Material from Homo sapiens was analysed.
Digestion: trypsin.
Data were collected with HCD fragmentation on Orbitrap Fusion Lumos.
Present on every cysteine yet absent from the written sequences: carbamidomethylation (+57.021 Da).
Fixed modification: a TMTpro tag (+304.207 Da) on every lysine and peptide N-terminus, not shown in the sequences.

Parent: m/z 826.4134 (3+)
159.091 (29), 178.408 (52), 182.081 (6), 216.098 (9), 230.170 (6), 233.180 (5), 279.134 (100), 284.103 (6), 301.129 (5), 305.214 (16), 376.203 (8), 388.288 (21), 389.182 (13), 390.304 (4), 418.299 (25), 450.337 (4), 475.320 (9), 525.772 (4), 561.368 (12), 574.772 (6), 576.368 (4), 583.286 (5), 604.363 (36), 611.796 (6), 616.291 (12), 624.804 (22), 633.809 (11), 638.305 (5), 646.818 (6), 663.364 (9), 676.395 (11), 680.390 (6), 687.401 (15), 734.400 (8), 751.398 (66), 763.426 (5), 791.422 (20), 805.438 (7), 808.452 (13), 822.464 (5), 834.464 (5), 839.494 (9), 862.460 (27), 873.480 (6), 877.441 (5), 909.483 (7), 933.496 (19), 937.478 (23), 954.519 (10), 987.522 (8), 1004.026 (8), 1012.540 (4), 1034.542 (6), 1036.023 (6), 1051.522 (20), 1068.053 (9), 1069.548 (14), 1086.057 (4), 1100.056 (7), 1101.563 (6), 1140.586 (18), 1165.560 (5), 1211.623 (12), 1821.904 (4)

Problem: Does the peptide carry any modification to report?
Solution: Yes - oxidation on M4.

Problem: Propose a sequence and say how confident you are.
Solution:
1. LGEM(ox)WNNTAADDKQPY, probability 99%

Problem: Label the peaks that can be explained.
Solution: W immonium = 159.091; y1 = 182.081; NT internal = 216.098; y2 = 279.134; WN internal = 301.129; intact tag = 305.214; y3-18 = 389.182; a1 = 390.304; b1 = 418.299; b2 = 475.320; KQ internal = 561.368; a3 = 576.368; b3 = 604.363; DDK internal = 663.364; DKQ internal = 676.395; b4-64 = 687.401; ADDK internal = 734.400; b4 = 751.398; DDKQ internal = 791.422; y4-17 = 822.464; y4 = 839.494; b5-64 = 873.480; a5 = 909.483; b5 = 937.478; y5 = 954.519; b6-64 = 987.522; b13(2+) = 1036.023; b6 = 1051.522; y6 = 1069.548; b14(2+) = 1100.056; b7-64 = 1101.563; y7 = 1140.586; b7 = 1165.560; y8 = 1211.623

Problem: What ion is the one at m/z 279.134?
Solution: The signal at m/z 279.134 corresponds to y2, namely the last 2 residues (PY), charge 1+.

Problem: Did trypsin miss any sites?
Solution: 1 altogether: after K13.

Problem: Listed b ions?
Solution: b1, b2, b3, b4, b5, b6, b7, b13 and b14.